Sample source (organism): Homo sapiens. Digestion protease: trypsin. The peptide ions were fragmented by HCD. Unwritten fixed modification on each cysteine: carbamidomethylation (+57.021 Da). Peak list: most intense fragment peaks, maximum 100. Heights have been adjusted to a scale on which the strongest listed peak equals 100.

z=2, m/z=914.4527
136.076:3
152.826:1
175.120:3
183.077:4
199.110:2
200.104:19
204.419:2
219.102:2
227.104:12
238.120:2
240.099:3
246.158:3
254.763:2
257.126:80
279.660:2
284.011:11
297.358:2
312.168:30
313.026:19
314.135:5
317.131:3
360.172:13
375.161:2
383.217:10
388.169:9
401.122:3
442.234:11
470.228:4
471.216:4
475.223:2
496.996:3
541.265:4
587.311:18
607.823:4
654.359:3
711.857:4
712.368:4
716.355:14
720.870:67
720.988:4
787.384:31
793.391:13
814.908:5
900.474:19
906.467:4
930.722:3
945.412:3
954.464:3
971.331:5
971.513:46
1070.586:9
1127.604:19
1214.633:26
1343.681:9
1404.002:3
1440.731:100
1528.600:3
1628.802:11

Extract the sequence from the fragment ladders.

Precursor m/z = 914.4527, charge = 2+, neutral mass = 1826.891 Da.

From the C-terminus, the y series, with water plus one proton (19.018) as its origin:
y1 175.120: +156.102 = R
y2 246.158: +71.038 = A
y3 383.217: +137.059 = H
y5 587.311: +204.094 = a gap, perhaps F + G
y6 716.355: +129.044 = E
y7 787.384: +71.029 = A
y8 900.474: +113.090 = L/I
y9 971.513: +71.039 = A
y10 1070.586: +99.073 = V
y11 1127.604: +57.018 = G
y12 1214.633: +87.029 = S
y13 1343.681: +129.048 = E
y14 1440.731: +97.050 = P
y16 1628.802: +188.071 = a gap, perhaps G + M, or S + T
How far from the last y ion to MH+? 199.10 = a gap, perhaps A + Q

b series from the N-terminal end, starting value H+ (1.007):
b2 200.104: +199.097 = a gap, perhaps A + Q
b3 257.126: +57.022 = G
b4 388.169: +131.043 = M

From these steps alone: <199.097>GMPESGVALAE<204.094>HAR. Mass does not tell L from I, so L stands for either.

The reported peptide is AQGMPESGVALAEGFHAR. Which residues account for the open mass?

- AQ: calculated 199.096, observed 199.097
- GF: calculated 204.090, observed 204.094
Total: 1826.873 Da calculated, 1826.891 Da from the precursor.

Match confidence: 99%
Matched peaks: {"y1": 175.120, "y2": 246.158, "y3": 383.217, "y5": 587.311, "y6": 716.355, "y7": 787.384, "y8": 900.474, "y9": 971.513, "y10": 1070.586, "y11": 1127.604, "y12": 1214.633, "y12++": 607.823, "y13": 1343.681, "y14": 1440.731, "y14++": 720.870, "y16": 1628.802, "y16++": 814.908, "b2": 200.104, "b3": 257.126, "b4": 388.169, "y14-H2O++": 711.857, "b2-NH3": 183.077, "b3-NH3": 240.099, "a4": 360.172, "int. PE-CO": 199.110, "int. PE": 227.104, "int. PES": 314.135, "int. QGM": 317.131, "int. PESGV": 470.228, "int. PESGVA": 541.265}